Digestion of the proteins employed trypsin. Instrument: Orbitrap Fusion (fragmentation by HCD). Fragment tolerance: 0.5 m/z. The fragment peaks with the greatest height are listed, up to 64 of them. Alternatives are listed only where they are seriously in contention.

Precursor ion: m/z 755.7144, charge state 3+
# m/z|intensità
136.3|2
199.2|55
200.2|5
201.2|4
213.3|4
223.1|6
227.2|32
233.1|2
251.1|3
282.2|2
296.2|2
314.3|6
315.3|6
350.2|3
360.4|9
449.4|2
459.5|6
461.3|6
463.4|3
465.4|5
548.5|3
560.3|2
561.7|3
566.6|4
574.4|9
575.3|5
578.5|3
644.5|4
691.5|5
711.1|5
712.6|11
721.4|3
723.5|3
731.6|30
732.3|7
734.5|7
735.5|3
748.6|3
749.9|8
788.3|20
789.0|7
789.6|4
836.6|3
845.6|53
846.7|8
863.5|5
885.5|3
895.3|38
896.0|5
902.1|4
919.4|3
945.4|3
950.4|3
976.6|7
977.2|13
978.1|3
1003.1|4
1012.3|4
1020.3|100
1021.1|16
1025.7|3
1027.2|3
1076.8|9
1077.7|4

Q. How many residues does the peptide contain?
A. A total of 21 residues.

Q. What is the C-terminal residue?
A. That is arginine (R).

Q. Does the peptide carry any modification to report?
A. Yes, it carries carbamidomethylation on C15.

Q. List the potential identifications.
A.
  ILSYVDIGRQEGAEC[+57.0215]LTGGAR, 0.99

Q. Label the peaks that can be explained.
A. 360.4 (y4), 461.3 (y5), 574.4 (y6), 734.5 (y7), 863.5 (y8), 731.6 (y14²⁺), 788.3 (y15²⁺), 845.6 (y16²⁺), 895.3 (y17²⁺), 976.6 (y18²⁺), 1020.3 (y19²⁺), 1076.8 (y20²⁺), 227.2 (b2), 314.3 (b3), 691.5 (b6), 199.2 (a2), 749.9 (p-H2O³⁺), 735.5 (y7 isotope)

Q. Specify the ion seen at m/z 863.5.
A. m/z 863.5, ion y8, the last 8 residues (ECLTGGAR), charge 1+.

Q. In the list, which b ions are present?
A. b2, b3 and b6.

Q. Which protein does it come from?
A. Aldehyde dehydrogenase (aldA, A0A1S1P1Q5), residues 353 to 373.